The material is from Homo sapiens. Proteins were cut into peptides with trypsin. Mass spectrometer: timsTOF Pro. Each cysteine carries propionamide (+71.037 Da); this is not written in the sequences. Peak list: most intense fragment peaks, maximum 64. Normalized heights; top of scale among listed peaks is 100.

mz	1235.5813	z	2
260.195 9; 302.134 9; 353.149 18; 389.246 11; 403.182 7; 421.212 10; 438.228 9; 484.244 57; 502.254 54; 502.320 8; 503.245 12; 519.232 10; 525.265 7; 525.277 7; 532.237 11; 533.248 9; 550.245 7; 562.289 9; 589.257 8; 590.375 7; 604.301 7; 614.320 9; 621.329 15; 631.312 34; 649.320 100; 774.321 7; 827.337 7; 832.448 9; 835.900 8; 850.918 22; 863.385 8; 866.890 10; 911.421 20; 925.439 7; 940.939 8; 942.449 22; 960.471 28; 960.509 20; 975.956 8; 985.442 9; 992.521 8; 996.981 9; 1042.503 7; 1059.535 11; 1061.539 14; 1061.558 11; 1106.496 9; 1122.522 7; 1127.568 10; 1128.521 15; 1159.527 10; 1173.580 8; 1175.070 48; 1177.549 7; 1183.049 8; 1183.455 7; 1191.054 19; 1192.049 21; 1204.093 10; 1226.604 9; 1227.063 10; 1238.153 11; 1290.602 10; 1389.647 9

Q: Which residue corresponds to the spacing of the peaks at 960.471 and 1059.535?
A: That is a gap of 99.064, so it matches valine (V) (residue mass 99.068).

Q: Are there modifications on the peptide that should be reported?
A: Yes. Reportable: dioxidation on M13.

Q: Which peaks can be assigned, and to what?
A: 260.195 -> y2, 389.246 -> y3, 502.320 -> y4, 832.448 -> y7, 960.509 -> y8, 911.421 -> y15 2+, 1128.521 -> y19 2+, 302.134 -> b3, 502.254 -> b5, 649.320 -> b6, 960.471 -> b9, 1059.535 -> b10, 1173.580 -> b11, 1106.496 -> y9-NH3, 975.956 -> y16-H2O 2+, 484.244 -> b5-H2O, 631.312 -> b6-H2O, 942.449 -> b9-H2O, 621.329 -> a6, 1227.063 -> prec-NH3 2+, 525.265 -> PDVVN internal

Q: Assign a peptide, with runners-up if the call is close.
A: DVSSLFPDVVNCM[+31.9898]QTDNLELK
Conf.: good

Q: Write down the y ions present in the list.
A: y2, y3, y4, y7, y8, y15 and y19.

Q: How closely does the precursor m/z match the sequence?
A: Calculation gives m/z 1235.5774, hence an error of +3.1 ppm.